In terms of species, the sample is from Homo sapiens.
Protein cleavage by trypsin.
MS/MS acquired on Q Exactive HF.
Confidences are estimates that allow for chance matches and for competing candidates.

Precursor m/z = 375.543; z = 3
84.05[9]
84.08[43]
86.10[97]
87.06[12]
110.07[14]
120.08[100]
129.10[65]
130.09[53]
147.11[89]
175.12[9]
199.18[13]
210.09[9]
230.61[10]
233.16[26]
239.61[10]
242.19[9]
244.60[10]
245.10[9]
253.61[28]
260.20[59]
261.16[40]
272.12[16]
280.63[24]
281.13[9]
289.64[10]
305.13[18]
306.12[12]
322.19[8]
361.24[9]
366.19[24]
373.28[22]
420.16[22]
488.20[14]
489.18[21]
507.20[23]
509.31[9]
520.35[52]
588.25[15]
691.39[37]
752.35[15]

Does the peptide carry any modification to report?
Yes, the peptide has carbamidomethylation on C4.

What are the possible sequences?
1. MLSC(cam)LFLLK (90%)

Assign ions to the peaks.
| m/z | ion |
|---|---|
| 84.08 | Imm-K-NH3 |
| 86.10 | Imm-L/I |
| 120.08 | Imm-F |
| 129.10 | y1-H2O |
| 130.09 | y1-NH3 |
| 147.11 | y1 |
| 233.16 | int LF-CO |
| 242.19 | y2-H2O |
| 260.20 | y2 |
| 261.16 | int LF |
| 373.28 | y3 |
| 520.35 | y4 |
| 752.35 | b6 |

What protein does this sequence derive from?
WAP four-disulfide core domain protein 3 (WFDC3, Q8IUB2), residues 2 to 10.

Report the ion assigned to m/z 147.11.
Ion y1 is the peak at m/z 147.11: the last residue (K), charge 1+.

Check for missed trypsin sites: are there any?
It has none.